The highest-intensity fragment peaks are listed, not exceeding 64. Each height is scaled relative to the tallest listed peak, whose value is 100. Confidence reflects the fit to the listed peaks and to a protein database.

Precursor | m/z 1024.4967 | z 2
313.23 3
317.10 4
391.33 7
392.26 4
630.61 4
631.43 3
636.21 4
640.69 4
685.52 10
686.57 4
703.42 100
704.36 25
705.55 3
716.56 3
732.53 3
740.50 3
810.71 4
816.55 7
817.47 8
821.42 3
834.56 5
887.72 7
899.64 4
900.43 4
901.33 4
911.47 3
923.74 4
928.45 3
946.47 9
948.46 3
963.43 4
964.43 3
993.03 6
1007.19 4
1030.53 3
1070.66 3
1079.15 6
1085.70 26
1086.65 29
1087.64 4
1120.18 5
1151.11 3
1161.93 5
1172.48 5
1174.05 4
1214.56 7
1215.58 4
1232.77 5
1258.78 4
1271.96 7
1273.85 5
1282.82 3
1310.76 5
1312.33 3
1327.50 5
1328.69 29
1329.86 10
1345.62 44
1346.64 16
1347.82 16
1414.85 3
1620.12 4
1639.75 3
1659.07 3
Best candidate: TNTIAM(+15.99)EGEPTAIPSQPFK
Probability: 90%
Modified residues: oxidation on M6 | Chemical formula: C89H142N22O31S | Monoisotopic mass: 2046.9932 Da | Precursor error: -7.0 ppm | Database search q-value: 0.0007 | Source protein: Chromodomain-helicase-DNA-binding protein 6 (CHD6, Q8TD26) | Taxon: Homo sapiens | Order not fixed by the main ion series: T1-T3, I4-G8, P10-T11, P14-Q16, P17-K19
Marked peaks: 317.10 b3+; 391.33 y3+; 685.52 y6-H2O+; 703.42 y6+; 704.36 y6+ 13C; 817.47 b8-NH3+; 834.56 b8+; 887.72 y8+; 946.47 b9-NH3+; 963.43 b9+; 1085.70 y10+; 1232.77 b12+; 1328.69 b13-NH3+; 1329.86 b13-NH3+ 13C; 1345.62 b13+; 1346.64 b13+ 13C; 1414.85 a14+; 1639.75 b16-H2O+

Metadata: Biological source: Homo sapiens. Cleaved with trypsin. Spectra were recorded on LTQ Orbitrap Velos using CID fragmentation. The fragment scans are low resolution (about ±0.5 m/z).